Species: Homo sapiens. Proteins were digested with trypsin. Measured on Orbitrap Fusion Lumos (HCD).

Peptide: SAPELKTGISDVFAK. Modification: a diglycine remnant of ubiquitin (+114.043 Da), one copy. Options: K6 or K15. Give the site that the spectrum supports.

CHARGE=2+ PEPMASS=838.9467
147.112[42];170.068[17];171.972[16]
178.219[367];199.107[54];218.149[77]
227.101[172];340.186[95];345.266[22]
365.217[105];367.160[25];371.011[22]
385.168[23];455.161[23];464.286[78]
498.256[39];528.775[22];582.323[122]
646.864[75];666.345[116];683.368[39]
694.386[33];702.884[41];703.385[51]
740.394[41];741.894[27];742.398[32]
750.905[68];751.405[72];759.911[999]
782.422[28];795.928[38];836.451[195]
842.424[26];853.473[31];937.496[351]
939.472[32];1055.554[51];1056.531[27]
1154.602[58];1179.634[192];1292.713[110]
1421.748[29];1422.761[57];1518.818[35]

The site is K6: SAPELK[+114.0429]TGISDVFAK. A modification at K6 accounts for y6 at 666.345, y8 at 836.451 and y9 at 937.496, whereas one at K15 does not.

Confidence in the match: near certain
Ions assigned: y13²⁺ = 759.911, y9 = 937.496, y8 = 836.451, y10 = 1179.634, internal-PE = 227.101, internal-PELK[+114.0429] = 582.323, y6 = 666.345, y11 = 1292.713, y3 = 365.217, internal-PEL = 340.186, y4 = 464.286, y2 = 218.149, y11²⁺ = 646.864, y13-NH3²⁺ = 751.405, y13-H2O²⁺ = 750.905, internal-PE-CO = 199.107, y1 = 147.112, b6 = 740.394, b5 = 498.256, internal-PELK[+114.0429]T = 683.368, y13 = 1518.818, y12 = 1421.748, b4-H2O = 367.160, b4 = 385.168